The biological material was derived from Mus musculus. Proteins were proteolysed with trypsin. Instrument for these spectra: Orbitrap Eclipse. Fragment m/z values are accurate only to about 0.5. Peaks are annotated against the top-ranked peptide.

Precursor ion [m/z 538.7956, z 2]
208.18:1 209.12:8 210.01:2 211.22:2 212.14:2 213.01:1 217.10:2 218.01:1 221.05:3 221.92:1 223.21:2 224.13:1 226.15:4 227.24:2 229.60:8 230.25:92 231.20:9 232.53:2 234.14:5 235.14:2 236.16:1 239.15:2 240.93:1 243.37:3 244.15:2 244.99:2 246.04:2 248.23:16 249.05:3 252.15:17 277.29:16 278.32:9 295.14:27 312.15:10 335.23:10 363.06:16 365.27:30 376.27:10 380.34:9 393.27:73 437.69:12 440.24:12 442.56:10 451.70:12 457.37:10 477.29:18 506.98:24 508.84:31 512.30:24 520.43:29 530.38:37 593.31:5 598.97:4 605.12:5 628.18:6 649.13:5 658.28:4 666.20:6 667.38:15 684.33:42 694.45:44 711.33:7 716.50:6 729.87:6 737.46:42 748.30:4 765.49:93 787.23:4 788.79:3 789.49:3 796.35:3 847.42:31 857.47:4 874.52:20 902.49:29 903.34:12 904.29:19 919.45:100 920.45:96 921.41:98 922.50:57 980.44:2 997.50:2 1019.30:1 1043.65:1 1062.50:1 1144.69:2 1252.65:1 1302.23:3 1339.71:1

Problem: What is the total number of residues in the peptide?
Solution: 7 amino acid residues.

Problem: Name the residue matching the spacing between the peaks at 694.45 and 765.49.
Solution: Measured gap 71.04 versus residue mass 71.04: a match to alanine (A).

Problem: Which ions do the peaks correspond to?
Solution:
  312.15 y2
  440.24 y4
  684.33 y6
  393.27 b1
  694.45 b4
  765.49 b5
  902.49 b6
  295.14 y2-NH3
  667.38 y6-NH3
  512.30 a2
  874.52 a6
  365.27 a1 or y3-H2O
  903.34 b6 iso1

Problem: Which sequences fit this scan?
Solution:
  [TMT6plex]-YFPGAHR (confidence 0.98)

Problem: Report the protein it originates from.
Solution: Cytochrome P450 2B10 (Cyp2b10, P12791), residues 226 to 232; the same sequence is also encoded elsewhere (other genes: 1).

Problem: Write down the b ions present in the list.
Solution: b1, b4, b5 and b6.

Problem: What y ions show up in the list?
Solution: y2, y4 and y6.